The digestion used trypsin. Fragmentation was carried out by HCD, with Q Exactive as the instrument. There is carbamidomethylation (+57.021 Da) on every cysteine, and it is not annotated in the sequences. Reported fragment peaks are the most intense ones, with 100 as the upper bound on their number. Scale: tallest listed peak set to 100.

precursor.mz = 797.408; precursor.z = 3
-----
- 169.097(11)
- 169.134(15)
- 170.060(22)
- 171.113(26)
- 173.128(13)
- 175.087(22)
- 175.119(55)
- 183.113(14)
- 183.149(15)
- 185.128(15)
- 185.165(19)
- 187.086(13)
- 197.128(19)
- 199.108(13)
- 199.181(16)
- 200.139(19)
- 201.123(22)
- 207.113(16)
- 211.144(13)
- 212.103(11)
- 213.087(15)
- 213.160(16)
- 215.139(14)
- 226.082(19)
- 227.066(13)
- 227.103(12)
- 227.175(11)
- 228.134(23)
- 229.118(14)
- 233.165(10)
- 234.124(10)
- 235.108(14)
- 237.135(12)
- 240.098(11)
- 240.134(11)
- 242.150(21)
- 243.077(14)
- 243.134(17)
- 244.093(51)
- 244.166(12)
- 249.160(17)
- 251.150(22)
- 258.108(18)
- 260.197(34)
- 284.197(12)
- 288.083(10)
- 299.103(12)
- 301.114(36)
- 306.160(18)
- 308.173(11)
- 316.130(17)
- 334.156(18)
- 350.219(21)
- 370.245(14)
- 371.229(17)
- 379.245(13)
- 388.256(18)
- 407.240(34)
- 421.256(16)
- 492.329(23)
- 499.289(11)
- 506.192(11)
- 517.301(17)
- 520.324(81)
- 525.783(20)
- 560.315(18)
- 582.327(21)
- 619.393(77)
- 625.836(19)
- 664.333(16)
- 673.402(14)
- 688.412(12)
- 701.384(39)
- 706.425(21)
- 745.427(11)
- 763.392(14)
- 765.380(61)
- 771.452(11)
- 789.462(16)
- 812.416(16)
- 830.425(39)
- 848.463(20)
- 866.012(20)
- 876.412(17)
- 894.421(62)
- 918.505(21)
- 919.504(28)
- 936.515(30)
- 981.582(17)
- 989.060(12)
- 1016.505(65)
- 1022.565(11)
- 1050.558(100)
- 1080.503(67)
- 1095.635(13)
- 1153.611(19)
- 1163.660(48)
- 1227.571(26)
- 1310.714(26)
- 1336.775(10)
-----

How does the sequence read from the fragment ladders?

Converting the precursor at m/z 797.408 (3+) to neutral mass gives 2389.202 Da.

y ions read from the C-terminal end; the starting point is water plus a proton (19.018):
y2 260.197: +241.179 = possibly K + L/I (order not shown)
y3 388.256: +128.059 = Q
y4 517.301: +129.045 = E
y5 664.333: +147.032 = M(+15.99)
y6 765.380: +101.047 = T
y7 894.421: +129.041 = E
y8 1080.503: +186.082 = W
y9 1227.571: +147.068 = F
Delta mass, final y ion to intact peptide (MH+): 1162.64 = a gap (residues unknown)

b series, reading in from the N-terminus, initial value a proton (1.007):
b2 171.113: +170.106 = possibly A + V, or G + L/I (order not shown)
b4 407.240: +236.127 = possibly H + V (order not shown)
b5 520.324: +113.084 = L/I
b6 619.393: +99.069 = V
b7 706.425: +87.032 = S
b9 936.515: +230.090 = possibly E + T, or M + V (order not shown)
b10 1050.558: +114.043 = N
b12 1310.714: +260.156 = possibly F + L/I (order not shown)

Across the two ladders, b 1050.558 to the complement of y 1227.571: 113.09 = L/I

Putting the steps together: [gap 170.106][gap 236.127]LVS[gap 230.090]NLFWETM[+15.9949]EQ[gap 241.179]. This is not a full sequence. Any L could be I.

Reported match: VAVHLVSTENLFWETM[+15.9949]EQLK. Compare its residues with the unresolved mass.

- VA: calculated 170.106, observed 170.106
- VH: calculated 236.127, observed 236.127
- TE: calculated 230.090, observed 230.090
- LK: calculated 241.179, observed 241.179
The whole peptide comes to 2389.199 Da, against 2389.202 measured.

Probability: 99%
Annotation: b10 (1050.558), b5 (520.324), b6 (619.393), y8 (1080.503), y8-CH4SO (1016.505), y7 (894.421), y6 (765.380), y6-CH4SO (701.384), y7-CH4SO (830.425), b4 (407.240), y2 (260.197), b9 (936.515), b2 (171.113), b12 (1310.714), y9 (1227.571), a5 (492.329), b7 (706.425), int VHL (350.219), b9-H2O (918.505), b11^2 (582.327), b10^2 (525.783), y3 (388.256), y3-NH3 (371.229), y4 (517.301), y7-H2O (876.412), y5 (664.333), int AVHL (421.256), b8-H2O (789.462), y3-H2O (370.245), a4 (379.245), b7-H2O (688.412), int TM[+15.9949]EQ (506.192), y4-H2O (499.289), int AVH (308.173), a10 (1022.565)